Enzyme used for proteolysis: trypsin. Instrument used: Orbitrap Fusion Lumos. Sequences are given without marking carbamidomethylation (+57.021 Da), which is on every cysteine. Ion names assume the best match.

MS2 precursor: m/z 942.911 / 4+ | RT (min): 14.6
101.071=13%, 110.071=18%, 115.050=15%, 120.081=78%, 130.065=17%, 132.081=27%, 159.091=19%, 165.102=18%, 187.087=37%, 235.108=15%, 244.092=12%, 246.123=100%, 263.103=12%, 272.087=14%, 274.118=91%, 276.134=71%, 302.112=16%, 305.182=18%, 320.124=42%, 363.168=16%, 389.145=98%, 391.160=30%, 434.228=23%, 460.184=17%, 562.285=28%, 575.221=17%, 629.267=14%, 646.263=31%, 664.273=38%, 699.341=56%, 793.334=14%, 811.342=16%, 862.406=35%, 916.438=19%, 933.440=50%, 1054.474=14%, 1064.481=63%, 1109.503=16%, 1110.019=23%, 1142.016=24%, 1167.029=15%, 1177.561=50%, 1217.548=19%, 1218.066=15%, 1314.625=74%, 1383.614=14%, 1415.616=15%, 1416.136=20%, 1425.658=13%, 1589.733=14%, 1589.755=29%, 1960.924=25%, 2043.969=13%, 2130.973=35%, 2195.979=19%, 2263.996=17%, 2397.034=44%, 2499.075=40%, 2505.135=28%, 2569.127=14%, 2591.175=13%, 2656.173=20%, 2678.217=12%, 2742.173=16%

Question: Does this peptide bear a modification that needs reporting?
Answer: Yes, namely oxidation on M17.

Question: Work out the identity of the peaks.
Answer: 305.182 -> y_3+, 434.228 -> y_4+, 562.285 -> y_5+, 699.341 -> y_6+, 862.406 -> y_7+, 933.440 -> y_8+, 1064.481 -> y_9+, 1177.561 -> y_10+, 1314.625 -> y_11+, 1589.755 -> y_13+, 916.438 -> y_15++, 1960.924 -> y_16+, 1054.474 -> y_17++, 2397.034 -> y_20+, 2569.127 -> y_22+, 2656.173 -> y_23+, 1415.616 -> y_25++, 274.118 -> b_2+, 389.145 -> b_3+, 664.273 -> b_6+, 811.342 -> b_7+, 1425.658 -> y_12-NH3+, 2043.969 -> y_17-CH4SO+, 2263.996 -> y_19-H2O+, 2505.135 -> y_22-CH4SO+, 1383.614 -> y_25-CH4SO++, 575.221 -> b_5-H2O+, 646.263 -> b_6-H2O+, 793.334 -> b_7-H2O+, 246.123 -> a_2+, 235.108 -> internal-AY, 263.103 -> internal-DF, 276.134 -> internal-FQ, 302.112 -> internal-WD, 320.124 -> internal-DFG, 363.168 -> internal-FQS, 391.160 -> internal-DFGA, 101.071 -> Q immonium, 110.071 -> H immonium, 120.081 -> F immonium, 159.091 -> W immonium

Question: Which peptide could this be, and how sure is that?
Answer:
1) SWDFGAFQSSSATDSSM[Oxidation]EEIFQHLMAYHQEASK: 99%

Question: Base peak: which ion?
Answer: mz=246.123; ion=a_2+; description=the first 2 residues (SW), charge 1+, minus CO